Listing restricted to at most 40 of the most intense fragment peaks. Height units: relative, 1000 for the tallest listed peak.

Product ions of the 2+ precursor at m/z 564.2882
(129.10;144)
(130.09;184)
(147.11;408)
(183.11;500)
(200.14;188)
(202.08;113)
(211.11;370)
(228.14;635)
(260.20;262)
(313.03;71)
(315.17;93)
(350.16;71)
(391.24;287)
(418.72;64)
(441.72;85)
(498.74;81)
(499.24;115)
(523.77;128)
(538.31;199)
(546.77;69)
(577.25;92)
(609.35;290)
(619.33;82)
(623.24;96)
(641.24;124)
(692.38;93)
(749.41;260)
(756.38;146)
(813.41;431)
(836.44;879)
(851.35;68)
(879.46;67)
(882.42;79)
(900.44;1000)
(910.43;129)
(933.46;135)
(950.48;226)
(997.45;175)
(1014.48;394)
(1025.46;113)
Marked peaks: 147.11 (y(1) +K); 260.20 (y(2) +I); 391.24 (y(3) +M); 538.31 (y(4) +F); 609.35 (y(5) +A); 756.38 (y(6) +M[Oxidation]); 813.41 (y(7) +G); 900.44 (y(8) +S); 1014.48 (y(9) +N); 228.14 (b(2) +LN); 315.17 (b(3) +S); 129.10 (y(1)-H2O); 130.09 (y(1)-NH3); 692.38 (y(6)-CH4SO); 749.41 (y(7)-CH4SO); 836.44 (y(8)-CH4SO); 882.42 (y(8)-H2O); 441.72 (y(8)-H2O++); 950.48 (y(9)-CH4SO); 997.45 (y(9)-NH3); 498.74 (y(9)-H2O++); 211.11 (b(2)-NH3); 851.35 (b(8)-NH3); 200.14 (a(2)); 202.08 (internal NS); 350.16 (internal AFM)
Call: LNSGM[Oxidation]AFMIK
Posterior probability: 99%
Elemental formula: C49H82N12O14S2
Mass error: +9.2 ppm
Bond coverage: 9 of 9
Species: Homo sapiens
Observed mass: 1126.562 Da
Order not shown by the fragments: none

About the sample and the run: The sample comes from Homo sapiens. Digest: trypsin. Note that fragmentation was by HCD.